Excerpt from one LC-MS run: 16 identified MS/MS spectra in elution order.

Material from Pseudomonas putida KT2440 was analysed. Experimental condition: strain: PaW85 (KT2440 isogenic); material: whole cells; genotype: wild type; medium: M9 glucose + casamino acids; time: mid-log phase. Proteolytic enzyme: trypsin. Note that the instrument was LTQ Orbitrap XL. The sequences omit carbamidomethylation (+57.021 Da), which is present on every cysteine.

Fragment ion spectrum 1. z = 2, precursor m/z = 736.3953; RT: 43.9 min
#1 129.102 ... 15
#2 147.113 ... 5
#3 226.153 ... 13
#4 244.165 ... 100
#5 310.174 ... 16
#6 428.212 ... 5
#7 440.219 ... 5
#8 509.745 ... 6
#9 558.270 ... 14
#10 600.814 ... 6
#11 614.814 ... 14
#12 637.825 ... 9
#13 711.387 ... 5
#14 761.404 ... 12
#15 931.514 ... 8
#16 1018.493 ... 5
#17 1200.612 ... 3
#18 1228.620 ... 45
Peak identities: [(147.113, "y1+ +K"), (244.165, "y2+ +P"), (711.387, "y6+"), (761.404, "b8+"), (1018.493, "b10+ +PC"), (509.745, "b10++"), (558.270, "b11++ +P"), (1228.620, "b12+ +I"), (614.814, "b12++"), (129.102, "y1-H2O+"), (226.153, "y2-H2O+")]
Assignment: KGGPGHVQPCPIPK (fairly high, 90%)
Precursor neutral mass: 1470.776 Da

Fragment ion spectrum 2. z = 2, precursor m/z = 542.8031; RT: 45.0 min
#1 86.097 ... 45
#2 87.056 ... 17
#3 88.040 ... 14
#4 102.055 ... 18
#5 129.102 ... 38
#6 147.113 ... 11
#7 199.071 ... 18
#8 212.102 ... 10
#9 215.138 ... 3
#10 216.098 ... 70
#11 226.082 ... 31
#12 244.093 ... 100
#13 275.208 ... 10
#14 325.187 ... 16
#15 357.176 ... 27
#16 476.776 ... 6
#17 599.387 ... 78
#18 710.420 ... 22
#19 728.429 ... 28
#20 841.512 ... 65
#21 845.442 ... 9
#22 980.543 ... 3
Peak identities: [(147.113, "y1+ +K"), (275.208, "y2+ +K"), (599.387, "y5+ +PNI"), (728.429, "y6+ +E"), (841.512, "y7+ +I"), (244.093, "b2+ +NE"), (357.176, "b3+ +I"), (129.102, "y1-H2O+"), (710.420, "y6-H2O+"), (476.776, "y8-H2O++"), (226.082, "b2-H2O+"), (87.056, "a1+"), (216.098, "a2+"), (212.102, "internal PN"), (325.187, "internal PNI"), (86.097, "imm L/I"), (102.055, "imm E")]
Assignment: NEIEPNIKK (high, 99%)
Precursor neutral mass: 1083.592 Da

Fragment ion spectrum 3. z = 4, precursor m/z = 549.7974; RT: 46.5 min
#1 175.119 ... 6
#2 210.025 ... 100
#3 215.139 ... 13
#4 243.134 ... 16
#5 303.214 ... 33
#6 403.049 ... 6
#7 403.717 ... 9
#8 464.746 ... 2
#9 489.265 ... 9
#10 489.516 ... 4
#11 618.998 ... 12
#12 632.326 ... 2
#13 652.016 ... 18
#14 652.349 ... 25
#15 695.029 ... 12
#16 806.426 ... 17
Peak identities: [(175.119, "y1+ +R"), (303.214, "y2+ +K"), (652.349, "y5+ +PHD"), (806.426, "y7+ +PG"), (403.717, "y7++"), (618.998, "y16+++"), (652.016, "y17+++ +V"), (489.265, "y17++++"), (695.029, "y18+++ +E"), (243.134, "b2+ +IE"), (215.139, "a2+"), (489.516, "y17++++ M+1")]
Assignment: IEVHLRDENGVKPGPHDKR (fairly high, 90%)
Precursor neutral mass: 2195.160 Da

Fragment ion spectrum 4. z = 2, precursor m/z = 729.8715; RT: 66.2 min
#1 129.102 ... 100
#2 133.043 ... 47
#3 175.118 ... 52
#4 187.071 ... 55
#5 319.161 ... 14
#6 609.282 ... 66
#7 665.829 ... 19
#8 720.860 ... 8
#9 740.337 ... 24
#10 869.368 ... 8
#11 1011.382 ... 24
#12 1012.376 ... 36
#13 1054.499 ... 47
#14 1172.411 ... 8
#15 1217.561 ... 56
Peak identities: [(175.118, "y1+ +R"), (740.337, "y6+"), (869.368, "y7+ +E"), (1054.499, "y9+ +GK"), (1217.561, "y10+ +Y"), (609.282, "y10++"), (665.829, "y11++ +L"), (720.860, "p-H2O++")]
Assignment: KLYGKEYMGVDR (high, 99%)
Precursor neutral mass: 1457.728 Da

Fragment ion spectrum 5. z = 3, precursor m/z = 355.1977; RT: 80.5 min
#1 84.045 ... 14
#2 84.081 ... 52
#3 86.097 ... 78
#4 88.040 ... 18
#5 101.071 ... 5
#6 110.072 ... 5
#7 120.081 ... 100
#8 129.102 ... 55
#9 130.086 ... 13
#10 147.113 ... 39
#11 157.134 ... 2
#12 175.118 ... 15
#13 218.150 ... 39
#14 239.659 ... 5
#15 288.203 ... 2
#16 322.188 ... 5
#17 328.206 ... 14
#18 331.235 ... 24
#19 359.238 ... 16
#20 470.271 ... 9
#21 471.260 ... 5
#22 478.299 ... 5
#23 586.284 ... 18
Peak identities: [(147.113, "y1+ +K"), (218.150, "y2+ +A"), (331.235, "y3+ +L"), (478.299, "y4+ +F"), (239.659, "y4++"), (471.260, "b5+"), (586.284, "b6+ +D"), (129.102, "y1-H2O+"), (130.086, "y1-NH3+"), (84.081, "imm K-NH3"), (86.097, "imm L/I"), (88.040, "imm D"), (120.081, "imm F")]
Assignment: KVGADDFLAK (high, 99%)
Precursor neutral mass: 1062.571 Da

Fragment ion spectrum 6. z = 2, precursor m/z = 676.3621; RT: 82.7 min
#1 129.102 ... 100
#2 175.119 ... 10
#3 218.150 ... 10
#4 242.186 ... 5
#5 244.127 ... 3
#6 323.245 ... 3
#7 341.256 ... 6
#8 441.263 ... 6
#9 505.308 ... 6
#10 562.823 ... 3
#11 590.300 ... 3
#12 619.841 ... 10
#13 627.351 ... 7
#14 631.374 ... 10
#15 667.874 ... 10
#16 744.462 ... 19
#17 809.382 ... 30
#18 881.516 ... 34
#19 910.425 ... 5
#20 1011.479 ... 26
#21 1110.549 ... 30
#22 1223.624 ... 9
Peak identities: [(218.150, "y2+ +AK"), (809.382, "y7+"), (910.425, "y8+ +T"), (1011.479, "y9+ +T"), (1110.549, "y10+ +V"), (1223.624, "y11+ +L"), (242.186, "b2+ +KL"), (341.256, "b3+ +V"), (129.102, "y1-H2O+"), (323.245, "b3-H2O+")]
Assignment: KLVTTPAYMEAK (fairly high, 90%)
Precursor neutral mass: 1350.710 Da

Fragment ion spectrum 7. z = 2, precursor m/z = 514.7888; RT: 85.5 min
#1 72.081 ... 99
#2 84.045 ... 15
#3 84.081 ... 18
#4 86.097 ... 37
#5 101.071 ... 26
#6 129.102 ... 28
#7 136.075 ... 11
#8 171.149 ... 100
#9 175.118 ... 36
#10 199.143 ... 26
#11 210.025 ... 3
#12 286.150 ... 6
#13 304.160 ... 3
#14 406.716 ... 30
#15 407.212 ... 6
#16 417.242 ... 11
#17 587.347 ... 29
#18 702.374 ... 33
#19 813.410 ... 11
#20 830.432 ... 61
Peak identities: [(175.118, "y1+ +R"), (304.160, "y2+ +E"), (417.242, "y3+ +L"), (587.347, "y5+ +GL"), (702.374, "y6+ +D"), (830.432, "y7+ +Q"), (199.143, "b2+ +VV"), (286.150, "y2-H2O+"), (813.410, "y7-NH3+"), (406.716, "y7-H2O++"), (171.149, "a2+"), (72.081, "imm V"), (84.045, "imm E-H2O"), (86.097, "imm L/I"), (101.071, "imm Q")]
Assignment: VVQDGLLER (high, 99%)
Precursor neutral mass: 1027.563 Da

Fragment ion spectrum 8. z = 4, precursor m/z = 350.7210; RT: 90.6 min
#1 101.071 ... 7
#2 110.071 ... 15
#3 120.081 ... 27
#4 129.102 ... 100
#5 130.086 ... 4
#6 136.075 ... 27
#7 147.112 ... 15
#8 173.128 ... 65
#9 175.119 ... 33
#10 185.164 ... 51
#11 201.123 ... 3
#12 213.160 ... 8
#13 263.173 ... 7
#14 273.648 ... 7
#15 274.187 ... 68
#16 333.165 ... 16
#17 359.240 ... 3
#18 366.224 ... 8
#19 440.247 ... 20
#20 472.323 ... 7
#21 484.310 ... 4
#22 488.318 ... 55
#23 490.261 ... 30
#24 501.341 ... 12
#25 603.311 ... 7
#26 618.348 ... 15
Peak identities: [(175.119, "y1+ +R"), (274.187, "y2+ +V"), (490.261, "y4+ +TD"), (366.224, "y6++ +LK"), (440.247, "b4-NH3+")]
Assignment: KTLNIVLKTDVR (fairly high, 90%)
Precursor neutral mass: 1398.855 Da

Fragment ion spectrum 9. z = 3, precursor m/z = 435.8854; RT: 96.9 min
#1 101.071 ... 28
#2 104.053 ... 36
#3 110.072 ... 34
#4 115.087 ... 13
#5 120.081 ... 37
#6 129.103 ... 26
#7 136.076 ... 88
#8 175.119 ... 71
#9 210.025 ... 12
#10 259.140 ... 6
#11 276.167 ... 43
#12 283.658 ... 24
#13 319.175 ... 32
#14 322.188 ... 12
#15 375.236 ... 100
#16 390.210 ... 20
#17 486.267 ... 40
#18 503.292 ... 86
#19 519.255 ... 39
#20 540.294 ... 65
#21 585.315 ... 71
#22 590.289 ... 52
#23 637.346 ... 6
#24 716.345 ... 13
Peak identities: [(175.119, "y1+ +R"), (276.167, "y2+ +T"), (390.210, "y3+ +N"), (519.255, "y4+ +E"), (590.289, "y5+ +A"), (585.315, "b4+"), (259.140, "y2-NH3+"), (104.053, "imm M")]
Assignment: RLWEMAENTR (high, 99%)
Precursor neutral mass: 1304.634 Da

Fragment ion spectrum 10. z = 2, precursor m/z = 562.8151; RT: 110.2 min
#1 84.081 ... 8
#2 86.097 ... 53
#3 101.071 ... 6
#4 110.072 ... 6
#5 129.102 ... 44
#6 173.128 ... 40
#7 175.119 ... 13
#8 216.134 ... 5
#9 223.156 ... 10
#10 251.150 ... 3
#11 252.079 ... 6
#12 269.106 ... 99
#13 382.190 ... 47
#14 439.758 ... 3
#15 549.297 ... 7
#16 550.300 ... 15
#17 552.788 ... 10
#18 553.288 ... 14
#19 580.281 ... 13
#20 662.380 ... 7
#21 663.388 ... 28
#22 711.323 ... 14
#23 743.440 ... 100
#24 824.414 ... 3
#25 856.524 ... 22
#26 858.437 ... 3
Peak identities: [(175.119, "y1+ +R"), (743.440, "y7+"), (856.524, "y8+ +I"), (269.106, "b2+ +MH"), (382.190, "b3+ +I"), (223.156, "internal HI-CO"), (251.150, "internal HI"), (86.097, "imm L/I"), (110.072, "imm H")]
Assignment: MHIPSSALIR (fairly high, 90%)
Precursor neutral mass: 1123.616 Da

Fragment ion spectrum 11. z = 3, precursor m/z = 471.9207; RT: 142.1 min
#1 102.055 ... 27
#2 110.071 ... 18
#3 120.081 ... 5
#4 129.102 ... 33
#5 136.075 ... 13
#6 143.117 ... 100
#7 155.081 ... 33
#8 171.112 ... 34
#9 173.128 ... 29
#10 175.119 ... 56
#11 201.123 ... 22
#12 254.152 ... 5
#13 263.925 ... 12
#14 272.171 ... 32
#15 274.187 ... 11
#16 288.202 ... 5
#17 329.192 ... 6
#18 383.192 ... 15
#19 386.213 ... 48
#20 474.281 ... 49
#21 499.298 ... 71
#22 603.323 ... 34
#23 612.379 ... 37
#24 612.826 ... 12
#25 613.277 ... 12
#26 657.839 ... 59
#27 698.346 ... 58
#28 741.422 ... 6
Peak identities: [(175.119, "y1+ +R"), (288.202, "y2+ +L"), (474.281, "y3+ +W"), (603.323, "y4+ +E"), (657.839, "y10++"), (201.123, "b2+ +VT"), (698.346, "b6+"), (173.128, "a2+"), (102.055, "imm E")]
Assignment: VTRPEDLEWLR (high, 99%)
Precursor neutral mass: 1412.740 Da

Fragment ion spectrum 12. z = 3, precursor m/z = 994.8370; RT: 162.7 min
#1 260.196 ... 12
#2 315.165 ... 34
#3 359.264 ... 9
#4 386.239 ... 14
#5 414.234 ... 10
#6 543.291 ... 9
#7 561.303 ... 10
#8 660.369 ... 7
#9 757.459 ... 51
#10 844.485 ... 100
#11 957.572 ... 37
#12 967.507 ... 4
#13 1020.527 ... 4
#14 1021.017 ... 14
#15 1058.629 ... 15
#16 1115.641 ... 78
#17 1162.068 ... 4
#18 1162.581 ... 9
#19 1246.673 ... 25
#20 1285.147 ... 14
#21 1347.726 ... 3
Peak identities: [(260.196, "y2+ +IK"), (359.264, "y3+ +V"), (757.459, "y8+"), (844.485, "y9+ +S"), (957.572, "y10+ +L"), (1058.629, "y11+ +T"), (1115.641, "y12+ +G"), (1246.673, "y13+ +M"), (1347.726, "y14+ +T"), (1162.068, "y25++"), (1285.147, "y27++ +FV"), (315.165, "b4+"), (414.234, "b5+ +V"), (561.303, "b6+ +F"), (660.369, "b7+ +V"), (543.291, "b6-H2O+"), (386.239, "a5+")]
Assignment: VSAGVFVGKGSDLGGGCSTMGTLSGGGNIVIK (fairly high, 90%)
Precursor neutral mass: 2981.489 Da

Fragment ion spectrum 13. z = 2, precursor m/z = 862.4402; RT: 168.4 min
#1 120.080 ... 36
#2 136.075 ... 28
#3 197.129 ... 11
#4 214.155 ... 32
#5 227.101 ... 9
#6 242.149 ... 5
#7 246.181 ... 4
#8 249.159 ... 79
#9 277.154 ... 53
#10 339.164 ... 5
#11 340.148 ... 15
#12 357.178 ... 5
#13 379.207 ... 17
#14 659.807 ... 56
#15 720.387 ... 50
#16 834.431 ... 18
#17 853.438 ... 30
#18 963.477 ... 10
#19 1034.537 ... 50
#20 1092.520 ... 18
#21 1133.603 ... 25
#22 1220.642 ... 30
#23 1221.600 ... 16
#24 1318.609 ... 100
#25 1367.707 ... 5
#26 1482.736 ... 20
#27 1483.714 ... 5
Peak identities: [(246.181, "y2+ +VK"), (1034.537, "y10+"), (1133.603, "y11+ +V"), (1220.642, "y12+ +S"), (1367.707, "y13+ +F"), (1482.736, "y14+ +D"), (242.149, "b2+ +QL"), (357.178, "b3+ +D"), (339.164, "b3-H2O+"), (340.148, "b3-NH3+"), (214.155, "a2+"), (853.438, "p-H2O++"), (120.080, "imm F")]
Assignment: QLDFSVDDSTGTLVVK (fairly high, 90%)
Precursor neutral mass: 1722.866 Da
Looks chimeric with: LYEPEEENPMLGFR (2+, m/z 862.40): b2+ 277.154, y3+ 379.207, y6+ 720.387, y7+ 834.431, y8+ 963.477, y9+ 1092.520, y11+ 1318.609

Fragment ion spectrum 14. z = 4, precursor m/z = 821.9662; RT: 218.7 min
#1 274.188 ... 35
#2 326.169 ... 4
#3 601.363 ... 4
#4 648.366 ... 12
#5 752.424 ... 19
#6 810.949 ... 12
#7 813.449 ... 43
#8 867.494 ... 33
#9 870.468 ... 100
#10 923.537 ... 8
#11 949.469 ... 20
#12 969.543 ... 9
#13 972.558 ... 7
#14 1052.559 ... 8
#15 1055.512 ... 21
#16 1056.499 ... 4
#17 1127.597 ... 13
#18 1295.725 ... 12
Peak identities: [(274.188, "y2+ +VR"), (601.363, "y5+ +VID"), (813.449, "y7+ +PD"), (870.468, "y8+ +G"), (969.543, "y9+ +V"), (1127.597, "y11+ +GT"), (1295.725, "b13+"), (648.366, "b13++"), (810.949, "b16++ +PVE"), (867.494, "b17++ +L"), (972.558, "b19++ +PI"), (1052.559, "y10-H2O+"), (326.169, "internal PVE")]
Assignment: ADKKAQLVIEGAAPVELPILTGTVGPDVIDVR (fairly high, 90%)
Precursor neutral mass: 3283.836 Da

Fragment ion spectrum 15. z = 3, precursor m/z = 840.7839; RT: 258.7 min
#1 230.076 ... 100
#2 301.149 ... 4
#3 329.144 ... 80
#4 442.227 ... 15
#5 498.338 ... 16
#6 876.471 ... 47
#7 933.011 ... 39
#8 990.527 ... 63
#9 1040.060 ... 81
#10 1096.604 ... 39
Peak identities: [(498.338, "y4+"), (876.471, "y16++"), (933.011, "y17++ +L"), (990.527, "y18++ +D"), (1040.060, "y19++ +V"), (1096.604, "y20++ +I"), (230.076, "b2+ +DN"), (329.144, "b3+ +V"), (442.227, "b4+ +I"), (301.149, "a3+")]
Assignment: DNVIVDLGNNAEALLAREDIIPR (fairly high, 90%)
Precursor neutral mass: 2519.330 Da

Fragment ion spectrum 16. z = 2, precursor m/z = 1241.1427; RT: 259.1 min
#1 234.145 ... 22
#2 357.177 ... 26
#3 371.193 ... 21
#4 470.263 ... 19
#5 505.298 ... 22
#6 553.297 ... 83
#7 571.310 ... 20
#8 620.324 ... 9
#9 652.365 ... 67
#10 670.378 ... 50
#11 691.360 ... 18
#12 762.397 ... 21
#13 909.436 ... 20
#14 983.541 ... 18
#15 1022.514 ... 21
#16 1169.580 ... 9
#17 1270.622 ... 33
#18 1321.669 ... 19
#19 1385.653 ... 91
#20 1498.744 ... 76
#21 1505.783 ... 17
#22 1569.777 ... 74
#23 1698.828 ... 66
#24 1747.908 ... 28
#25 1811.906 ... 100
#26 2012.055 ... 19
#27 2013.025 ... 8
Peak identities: [(234.145, "y2+ +SK"), (505.298, "y5+ +TAV"), (620.324, "y6+ +D"), (691.360, "y7+ +A"), (762.397, "y8+ +A"), (909.436, "y9+ +M[Oxidation]"), (1022.514, "y10+ +L"), (1169.580, "y11+ +F"), (1270.622, "y12+ +T"), (1385.653, "y13+ +D"), (1498.744, "y14+ +L"), (1569.777, "y15+ +A"), (1698.828, "y16+ +E"), (1811.906, "y17+ +L"), (371.193, "b4+"), (470.263, "b5+ +V"), (571.310, "b6+ +T"), (670.378, "b7+ +V"), (983.541, "b10+ +LEA"), (1321.669, "y13-CH4SO+"), (1505.783, "y15-CH4SO+"), (1747.908, "y17-CH4SO+"), (553.297, "b6-H2O+"), (652.365, "b7-H2O+"), (357.177, "internal GAEV")]
Assignment: LGAEVTVLEALDTFLM[Oxidation]AADTAVSK (high, 99%)
Precursor neutral mass: 2480.271 Da